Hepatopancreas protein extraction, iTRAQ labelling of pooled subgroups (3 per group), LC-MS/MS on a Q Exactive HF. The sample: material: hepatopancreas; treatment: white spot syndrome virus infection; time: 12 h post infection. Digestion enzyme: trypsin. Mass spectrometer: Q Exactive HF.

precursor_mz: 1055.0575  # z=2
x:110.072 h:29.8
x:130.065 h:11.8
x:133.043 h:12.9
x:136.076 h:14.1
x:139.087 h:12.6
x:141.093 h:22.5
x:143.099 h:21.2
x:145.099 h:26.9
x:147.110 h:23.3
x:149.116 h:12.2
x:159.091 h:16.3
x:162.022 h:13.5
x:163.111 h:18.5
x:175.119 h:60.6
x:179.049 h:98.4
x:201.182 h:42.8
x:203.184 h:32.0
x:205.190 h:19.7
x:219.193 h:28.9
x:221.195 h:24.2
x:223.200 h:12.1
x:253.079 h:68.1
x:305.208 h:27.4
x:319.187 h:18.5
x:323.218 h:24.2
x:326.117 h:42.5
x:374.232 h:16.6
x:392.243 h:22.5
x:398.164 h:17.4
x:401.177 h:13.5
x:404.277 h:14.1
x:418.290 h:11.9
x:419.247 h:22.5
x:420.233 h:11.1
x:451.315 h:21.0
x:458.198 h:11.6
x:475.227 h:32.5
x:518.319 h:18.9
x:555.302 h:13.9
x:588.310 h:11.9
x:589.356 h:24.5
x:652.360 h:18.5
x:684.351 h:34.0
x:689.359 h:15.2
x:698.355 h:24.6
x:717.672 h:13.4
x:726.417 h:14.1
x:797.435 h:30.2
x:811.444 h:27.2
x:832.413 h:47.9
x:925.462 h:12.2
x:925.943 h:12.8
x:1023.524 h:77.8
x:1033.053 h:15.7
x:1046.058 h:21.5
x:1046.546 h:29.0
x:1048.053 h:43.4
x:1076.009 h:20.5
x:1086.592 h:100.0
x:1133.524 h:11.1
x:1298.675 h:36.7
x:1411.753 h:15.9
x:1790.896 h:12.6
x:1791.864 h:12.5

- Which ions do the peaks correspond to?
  [(175.119, "y1+ +R"), (475.227, "y4+ +GNE"), (588.310, "y5+ +I"), (689.359, "y6+ +T"), (392.243, "b1+ +[iTRAQ8plex]-S"), (684.351, "b3+ +YE"), (797.435, "b4+ +L"), (401.177, "y3-NH3+"), (458.198, "y4-NH3+"), (1046.058, "prec-H2O++"), (1046.546, "prec-NH3++"), (136.076, "immonium Y")]

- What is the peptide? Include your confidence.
  [iTRAQ8plex]-SYELPDGQIITIGNER 99%

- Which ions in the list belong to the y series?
  y1, y4, y5 and y6.

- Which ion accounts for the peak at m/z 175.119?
  Ion y1+ is the peak at m/z 175.119: the last residue (R), charge 1+.

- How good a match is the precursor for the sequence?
  Since the calculated m/z is 1055.0601, the error works out to -2.5 ppm.

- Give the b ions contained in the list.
  b1, b3 and b4.